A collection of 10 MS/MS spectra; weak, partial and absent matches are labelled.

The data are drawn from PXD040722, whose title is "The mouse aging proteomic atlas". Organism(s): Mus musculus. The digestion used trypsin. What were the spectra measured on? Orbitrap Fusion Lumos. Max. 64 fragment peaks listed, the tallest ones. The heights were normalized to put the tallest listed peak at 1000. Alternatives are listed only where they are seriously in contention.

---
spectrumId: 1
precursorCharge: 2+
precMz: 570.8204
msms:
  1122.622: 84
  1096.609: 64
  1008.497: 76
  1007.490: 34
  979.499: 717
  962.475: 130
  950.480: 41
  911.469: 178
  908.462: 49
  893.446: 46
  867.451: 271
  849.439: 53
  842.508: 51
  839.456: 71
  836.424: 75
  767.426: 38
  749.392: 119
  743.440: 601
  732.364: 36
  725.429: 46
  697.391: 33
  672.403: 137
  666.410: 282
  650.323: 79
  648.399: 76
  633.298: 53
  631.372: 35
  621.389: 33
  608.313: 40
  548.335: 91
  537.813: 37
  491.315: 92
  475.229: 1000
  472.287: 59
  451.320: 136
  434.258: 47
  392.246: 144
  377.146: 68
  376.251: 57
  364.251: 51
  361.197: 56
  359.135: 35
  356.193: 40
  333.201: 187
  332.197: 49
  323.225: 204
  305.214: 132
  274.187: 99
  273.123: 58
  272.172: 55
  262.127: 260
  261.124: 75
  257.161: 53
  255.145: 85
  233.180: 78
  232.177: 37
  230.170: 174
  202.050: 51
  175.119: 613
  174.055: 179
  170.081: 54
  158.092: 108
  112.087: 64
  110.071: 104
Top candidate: [+304.2071]-SVGTW[+31.9898]VR 0.90
Theoretical neutral mass: 1139.6260 Da; Order taken from the database: T4-W5
Explained peaks: y1 175.119, y2 274.187, y5 650.323, y6 749.392, b1 392.246, b2 491.315, b3 548.335, b5 867.451, y1-NH3 158.092, y2-NH3 257.161, y3-NH3 475.229, y5-NH3 633.298, y6-NH3 732.364, b4-H2O 631.372, b5-H2O 849.439, a1 364.251, a5 839.456, int(GTW[+31.9898]-H2O) 359.135, int(GTW[+31.9898]) 377.146, imm(R-NH3) 112.087, cleaved tag 305.214

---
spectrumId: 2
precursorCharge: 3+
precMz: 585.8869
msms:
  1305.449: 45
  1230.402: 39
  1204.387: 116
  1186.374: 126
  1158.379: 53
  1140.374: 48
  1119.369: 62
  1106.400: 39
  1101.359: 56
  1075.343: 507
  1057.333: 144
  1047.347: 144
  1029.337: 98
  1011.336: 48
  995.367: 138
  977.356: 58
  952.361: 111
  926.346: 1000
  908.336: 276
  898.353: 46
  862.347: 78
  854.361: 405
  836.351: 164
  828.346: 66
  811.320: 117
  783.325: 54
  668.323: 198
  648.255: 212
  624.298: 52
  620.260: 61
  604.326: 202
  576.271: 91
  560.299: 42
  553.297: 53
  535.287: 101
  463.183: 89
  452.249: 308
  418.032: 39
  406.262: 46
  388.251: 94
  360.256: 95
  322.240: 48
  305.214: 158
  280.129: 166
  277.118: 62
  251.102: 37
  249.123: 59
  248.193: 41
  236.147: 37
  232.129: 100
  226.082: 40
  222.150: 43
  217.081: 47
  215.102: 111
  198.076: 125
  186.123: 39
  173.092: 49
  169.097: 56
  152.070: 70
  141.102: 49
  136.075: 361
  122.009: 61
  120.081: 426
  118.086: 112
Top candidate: [+304.2071]-M[+15.9949]TDYDC[+45.9877]EFENV plus an aluminium ion in place of three protons (+23.958 Da), site not determined 0.40
Explained peaks: y1 118.086, y2 232.129, b1 452.249, b2 553.297, b3 668.323, b6 1119.369, y2-NH3 215.102, y5-NH3 620.260, b2-H2O 535.287, b3-CH4SO 604.326, b5-H2O 952.361, b6-H2O 1101.359, b7-H2O 1230.402, int(D[+23.9581]C[+45.9877]E) 418.032, imm(F) 120.081, imm(Y) 136.075, cleaved tag 305.214

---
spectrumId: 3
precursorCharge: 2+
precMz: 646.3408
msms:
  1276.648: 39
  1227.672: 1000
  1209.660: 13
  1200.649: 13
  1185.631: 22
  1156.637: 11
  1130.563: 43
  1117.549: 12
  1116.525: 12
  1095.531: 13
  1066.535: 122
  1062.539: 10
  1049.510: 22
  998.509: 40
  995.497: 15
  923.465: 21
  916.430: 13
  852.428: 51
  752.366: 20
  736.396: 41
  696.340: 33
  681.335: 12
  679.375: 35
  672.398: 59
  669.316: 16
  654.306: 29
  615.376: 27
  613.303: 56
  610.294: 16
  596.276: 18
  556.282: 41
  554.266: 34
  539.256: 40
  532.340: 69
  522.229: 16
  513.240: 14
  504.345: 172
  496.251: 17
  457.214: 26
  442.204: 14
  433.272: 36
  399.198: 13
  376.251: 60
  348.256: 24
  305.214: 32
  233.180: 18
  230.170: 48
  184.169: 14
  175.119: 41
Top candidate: [+304.2071]-AGVM[+15.9949]GPP[+15.9949]GNR 0.75
Explained peaks: y1 175.119, y5 556.282, y6 613.303, y9 916.430, b1 376.251, b2 433.272, b3 532.340, b4 679.375, b5 736.396, y4-NH3 442.204, y5-NH3 539.256, y6-NH3 596.276, y7-CH4SO 696.340, y9-CH4SO 852.428, b4-CH4SO 615.376, b5-CH4SO 672.398, a1 348.256, a3 504.345, cleaved tag 305.214

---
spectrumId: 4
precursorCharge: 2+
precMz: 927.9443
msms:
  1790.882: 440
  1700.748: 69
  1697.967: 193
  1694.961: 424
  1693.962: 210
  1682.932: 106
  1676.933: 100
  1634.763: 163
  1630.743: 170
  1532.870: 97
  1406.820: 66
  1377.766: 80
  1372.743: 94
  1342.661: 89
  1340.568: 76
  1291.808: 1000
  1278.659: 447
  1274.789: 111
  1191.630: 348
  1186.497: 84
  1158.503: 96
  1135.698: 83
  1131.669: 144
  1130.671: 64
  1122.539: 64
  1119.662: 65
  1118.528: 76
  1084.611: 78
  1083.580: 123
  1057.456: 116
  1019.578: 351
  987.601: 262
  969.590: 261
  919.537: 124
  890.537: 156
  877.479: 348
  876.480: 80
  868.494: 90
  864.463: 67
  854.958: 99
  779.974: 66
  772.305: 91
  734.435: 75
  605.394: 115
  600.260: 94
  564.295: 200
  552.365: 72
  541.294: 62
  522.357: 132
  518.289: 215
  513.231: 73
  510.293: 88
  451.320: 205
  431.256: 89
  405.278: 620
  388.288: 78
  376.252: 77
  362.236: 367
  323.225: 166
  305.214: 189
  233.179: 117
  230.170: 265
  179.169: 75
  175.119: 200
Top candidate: [+304.2071]-GC[+47.9847]SGDEREM[+15.9949]AK[+304.2071] 0.40
Explained peaks: y1 451.320, y2 522.357, y6 1083.580, y9 1342.661, b1 362.236, b2 513.231, b3 600.260, b5 772.305, b7 1057.456, b8 1186.497, y3-CH4SO 605.394, y4-CH4SO 734.435, y5-CH4SO 890.537, y6-CH4SO 1019.578, y8-CH4SO 1191.630, y9-CH4SO 1278.659, b10-CH4SO 1340.568, a8 1158.503, cleaved tag 305.214

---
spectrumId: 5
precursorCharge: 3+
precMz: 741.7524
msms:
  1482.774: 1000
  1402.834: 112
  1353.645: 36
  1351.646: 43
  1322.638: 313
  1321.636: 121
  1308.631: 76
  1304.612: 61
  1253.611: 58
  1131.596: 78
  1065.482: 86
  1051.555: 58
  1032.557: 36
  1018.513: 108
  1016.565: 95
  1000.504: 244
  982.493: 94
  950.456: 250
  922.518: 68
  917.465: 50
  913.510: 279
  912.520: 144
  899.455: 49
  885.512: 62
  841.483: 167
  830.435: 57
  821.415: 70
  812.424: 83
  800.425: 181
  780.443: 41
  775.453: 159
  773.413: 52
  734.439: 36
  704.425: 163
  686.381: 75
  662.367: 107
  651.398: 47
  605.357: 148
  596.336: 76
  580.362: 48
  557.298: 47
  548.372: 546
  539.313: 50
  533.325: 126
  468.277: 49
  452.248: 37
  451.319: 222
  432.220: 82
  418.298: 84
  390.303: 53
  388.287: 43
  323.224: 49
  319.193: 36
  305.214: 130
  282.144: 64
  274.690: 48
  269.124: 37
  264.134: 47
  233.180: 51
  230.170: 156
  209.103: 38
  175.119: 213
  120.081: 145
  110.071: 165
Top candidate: [+304.2071]-YGAFGLPTTVAHVD[-18.0106]GK[+304.2071] 0.85
Theoretical neutral mass: 2222.2345 Da; Order taken from the database: G2-A3, F4-G5, P7-V10, D14-G15
Explained peaks: y1 451.319, y3 605.357, y4 704.425, y5 841.483, y6 912.520, b1 468.277, b3 596.336, b5 800.425, b6 913.510, a6 885.512, imm(H) 110.071, imm(F) 120.081, cleaved tag 305.214

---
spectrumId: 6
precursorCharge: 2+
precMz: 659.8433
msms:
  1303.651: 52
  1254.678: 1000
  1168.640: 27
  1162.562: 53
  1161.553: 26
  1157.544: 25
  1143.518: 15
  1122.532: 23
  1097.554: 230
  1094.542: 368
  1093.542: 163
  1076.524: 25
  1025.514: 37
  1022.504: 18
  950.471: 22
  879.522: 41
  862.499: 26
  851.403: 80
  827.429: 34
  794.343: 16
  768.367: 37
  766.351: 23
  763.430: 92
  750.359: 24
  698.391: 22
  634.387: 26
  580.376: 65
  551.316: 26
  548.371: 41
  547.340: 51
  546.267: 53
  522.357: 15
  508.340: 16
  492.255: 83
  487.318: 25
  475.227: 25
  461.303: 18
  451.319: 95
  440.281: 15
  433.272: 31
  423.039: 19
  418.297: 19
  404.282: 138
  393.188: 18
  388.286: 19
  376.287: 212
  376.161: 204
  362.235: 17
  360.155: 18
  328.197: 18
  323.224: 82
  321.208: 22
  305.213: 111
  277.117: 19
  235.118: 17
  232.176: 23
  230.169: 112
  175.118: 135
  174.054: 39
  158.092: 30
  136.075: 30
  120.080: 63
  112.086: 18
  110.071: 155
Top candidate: [+304.2071]-VM[+15.9949]FEVW[+31.9898]R 0.90
Theoretical neutral mass: 1317.6712 Da; Order taken from the database: none
Explained peaks: y1 175.118, y2 393.188, y3 492.255, y5 768.367, b1 404.282, b2 551.316, b3 698.391, b4 827.429, y1-NH3 158.092, y2-NH3 376.161, y3-NH3 475.227, y5-H2O 750.359, y6-CH4SO 851.403, b2-CH4SO 487.318, b3-CH4SO 634.387, b4-CH4SO 763.430, b5-CH4SO 862.499, a1 376.287, imm(R-NH3) 112.086, imm(F) 120.080, cleaved tag 305.213

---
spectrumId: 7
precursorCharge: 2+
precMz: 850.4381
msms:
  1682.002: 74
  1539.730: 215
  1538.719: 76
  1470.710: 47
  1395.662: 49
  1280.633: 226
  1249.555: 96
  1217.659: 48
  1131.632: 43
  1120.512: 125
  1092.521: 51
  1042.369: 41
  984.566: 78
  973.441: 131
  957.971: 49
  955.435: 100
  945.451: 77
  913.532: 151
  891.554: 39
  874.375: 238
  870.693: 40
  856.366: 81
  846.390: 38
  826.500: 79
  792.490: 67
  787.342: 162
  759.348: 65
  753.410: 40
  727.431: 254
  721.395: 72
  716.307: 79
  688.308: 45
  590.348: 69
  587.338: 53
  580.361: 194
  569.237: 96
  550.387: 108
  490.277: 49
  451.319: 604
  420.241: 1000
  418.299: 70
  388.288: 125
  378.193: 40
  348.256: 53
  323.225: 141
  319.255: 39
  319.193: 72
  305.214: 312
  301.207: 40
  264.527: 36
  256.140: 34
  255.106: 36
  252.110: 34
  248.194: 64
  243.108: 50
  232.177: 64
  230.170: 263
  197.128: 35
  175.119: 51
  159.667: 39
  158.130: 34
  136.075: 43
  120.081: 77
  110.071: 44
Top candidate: [+304.2071]-N[+0.9840]C[+45.9877]FASVFEK[+304.2071] 0.90
Explained peaks: y1 451.319, y2 580.361, y3 727.431, y4 826.500, y5 913.532, y6 984.566, y7 1131.632, y8 1280.633, b1 420.241, b2 569.237, b3 716.307, b4 787.342, b5 874.375, b6 973.441, b7 1120.512, b8 1249.555, b5-H2O 856.366, b6-H2O 955.435, a3 688.308, a4 759.348, a6 945.451, a7 1092.521, imm(F) 120.081, cleaved tag 305.214

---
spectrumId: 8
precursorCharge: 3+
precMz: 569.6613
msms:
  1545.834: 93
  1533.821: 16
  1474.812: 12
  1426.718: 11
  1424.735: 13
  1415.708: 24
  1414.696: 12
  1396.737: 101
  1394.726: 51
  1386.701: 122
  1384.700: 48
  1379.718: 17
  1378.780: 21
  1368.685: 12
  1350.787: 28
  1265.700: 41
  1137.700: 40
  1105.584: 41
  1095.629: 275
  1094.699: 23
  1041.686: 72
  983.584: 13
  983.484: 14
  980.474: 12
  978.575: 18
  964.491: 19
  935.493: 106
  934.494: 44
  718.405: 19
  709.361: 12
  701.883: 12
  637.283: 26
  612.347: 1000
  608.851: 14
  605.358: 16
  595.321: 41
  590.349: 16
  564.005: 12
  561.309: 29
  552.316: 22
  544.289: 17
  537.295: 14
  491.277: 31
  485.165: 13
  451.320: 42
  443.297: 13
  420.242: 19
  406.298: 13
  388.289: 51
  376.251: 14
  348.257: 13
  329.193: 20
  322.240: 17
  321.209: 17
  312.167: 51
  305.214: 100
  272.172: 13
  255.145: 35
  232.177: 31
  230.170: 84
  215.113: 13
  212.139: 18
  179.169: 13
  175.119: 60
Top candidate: [+304.2071]-GEK[+304.2071]GDP[+15.9949]GIGPR 0.75
Explained peaks: y1 175.119, y2 272.172, y3 329.193, y6 612.347, y9 2+ 608.851, b2 491.277, b5 1095.629, b7 1265.700, b8 1378.780, b9 2+ 718.405, y2-NH3 255.145, y3-NH3 312.167, y6-NH3 595.321, y7-H2O 709.361, a8 1350.787, int(K[+304.2071]GD) 605.358, cleaved tag 305.214

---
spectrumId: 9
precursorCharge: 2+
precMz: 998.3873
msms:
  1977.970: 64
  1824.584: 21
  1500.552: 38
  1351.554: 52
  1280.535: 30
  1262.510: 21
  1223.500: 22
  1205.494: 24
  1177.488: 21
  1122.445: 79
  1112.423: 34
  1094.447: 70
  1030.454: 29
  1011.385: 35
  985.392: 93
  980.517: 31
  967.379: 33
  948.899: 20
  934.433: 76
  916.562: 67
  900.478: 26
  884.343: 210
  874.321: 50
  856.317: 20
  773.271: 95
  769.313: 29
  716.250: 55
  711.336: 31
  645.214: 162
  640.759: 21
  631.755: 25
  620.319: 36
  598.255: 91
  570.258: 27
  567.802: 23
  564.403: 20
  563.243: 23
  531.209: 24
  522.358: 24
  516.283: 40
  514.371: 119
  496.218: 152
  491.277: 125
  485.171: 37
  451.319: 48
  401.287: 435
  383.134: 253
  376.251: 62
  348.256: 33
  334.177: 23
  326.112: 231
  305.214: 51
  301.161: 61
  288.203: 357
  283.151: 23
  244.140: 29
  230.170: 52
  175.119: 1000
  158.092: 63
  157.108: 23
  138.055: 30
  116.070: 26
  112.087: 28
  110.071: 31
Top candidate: [+304.2071]-ADEC[+45.9877]DTHTGAC[+45.9877]LGC[+47.9847]R 0.40
Explained peaks: y1 175.119, y2 326.112, y3 383.134, y4 496.218, y5 645.214, y6 716.250, y7 773.271, y8 874.321, y9 1011.385, y10 1112.423, b1 376.251, b2 491.277, b3 620.319, b4 769.313, b5 884.343, b6 985.392, b7 1122.445, b8 1223.500, b9 2+ 640.759, b10 1351.554, b11 1500.552, y1-H2O 157.108, y1-NH3 158.092, y8-H2O 856.317, b6-H2O 967.379, b8-H2O 1205.494, b9-H2O 1262.510, b9-H2O 2+ 631.755, a1 348.256, imm(H) 110.071, imm(R-NH3) 112.087, cleaved tag 305.214

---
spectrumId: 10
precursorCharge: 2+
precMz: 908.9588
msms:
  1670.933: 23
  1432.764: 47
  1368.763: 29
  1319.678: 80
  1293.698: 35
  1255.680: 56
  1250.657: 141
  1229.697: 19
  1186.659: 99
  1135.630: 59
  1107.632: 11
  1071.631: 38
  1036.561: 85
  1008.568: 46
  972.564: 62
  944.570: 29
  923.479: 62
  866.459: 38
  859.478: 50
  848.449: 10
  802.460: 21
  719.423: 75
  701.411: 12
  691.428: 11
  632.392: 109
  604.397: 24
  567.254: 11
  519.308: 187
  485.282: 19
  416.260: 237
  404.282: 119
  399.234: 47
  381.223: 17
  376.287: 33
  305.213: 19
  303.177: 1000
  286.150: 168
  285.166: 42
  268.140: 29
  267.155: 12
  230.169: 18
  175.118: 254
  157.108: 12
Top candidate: [+304.2071]-VDISM[+15.9949]GLVDC[+47.9847]IQR 0.40
Explained peaks: y1 175.118, y2 303.177, y3 416.260, y4 567.254, b1 404.282, b2 519.308, b3 632.392, b4 719.423, b5 866.459, b6 923.479, b7 1036.561, b8 1135.630, b9 1250.657, y1-H2O 157.108, y2-H2O 285.166, y2-NH3 286.150, y3-NH3 399.234, b4-H2O 701.411, b5-CH4SO 802.460, b5-H2O 848.449, b6-CH4SO 859.478, b7-CH4SO 972.564, b8-CH4SO 1071.631, b9-CH4SO 1186.659, a1 376.287, a3 604.397, a4 691.428, a7 1008.568, a8 1107.632, cleaved tag 305.213